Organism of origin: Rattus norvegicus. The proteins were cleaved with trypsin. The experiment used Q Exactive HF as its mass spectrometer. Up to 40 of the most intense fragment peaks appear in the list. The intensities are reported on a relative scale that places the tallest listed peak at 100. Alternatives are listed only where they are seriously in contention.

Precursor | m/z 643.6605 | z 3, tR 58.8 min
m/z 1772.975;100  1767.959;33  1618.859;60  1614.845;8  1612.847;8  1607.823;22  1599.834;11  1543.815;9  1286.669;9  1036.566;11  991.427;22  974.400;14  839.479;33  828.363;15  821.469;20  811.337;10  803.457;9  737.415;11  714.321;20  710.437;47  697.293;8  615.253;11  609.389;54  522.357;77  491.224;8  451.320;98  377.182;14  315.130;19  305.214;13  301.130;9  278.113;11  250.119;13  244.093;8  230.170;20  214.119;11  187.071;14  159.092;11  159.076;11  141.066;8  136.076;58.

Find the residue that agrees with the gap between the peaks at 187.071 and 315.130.
The spacing comes out at 128.059. That corresponds to glutamine (Q), residue mass 128.059.

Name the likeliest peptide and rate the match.
ADQWNVNYVETSAK[TMTpro] (0.99)

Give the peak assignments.
y1 = 451.320 | y2 = 522.357 | y3 = 609.389 | y4 = 710.437 | y5 = 839.479 | y11 = 1614.845 | b2 = 187.071 | b3 = 315.130 | b5 = 615.253 | b6 = 714.321 | b7 = 828.363 | b8 = 991.427 | y5-H2O = 821.469 | b6-NH3 = 697.293 | b7-NH3 = 811.337 | b8-NH3 = 974.400 | a2 = 159.076 | NV internal = 214.119 | DQ internal = 244.093 | NY-CO internal = 250.119 | NY internal = 278.113 | WN internal = 301.130 | VNY internal = 377.182 | NVNY internal = 491.224 | Y immonium = 136.076 | W immonium = 159.092 | intact tag = 305.214

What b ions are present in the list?
b2, b3, b5, b6, b7 and b8.

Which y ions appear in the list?
y1, y2, y3, y4, y5 and y11.

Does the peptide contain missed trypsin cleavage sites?
No site was missed.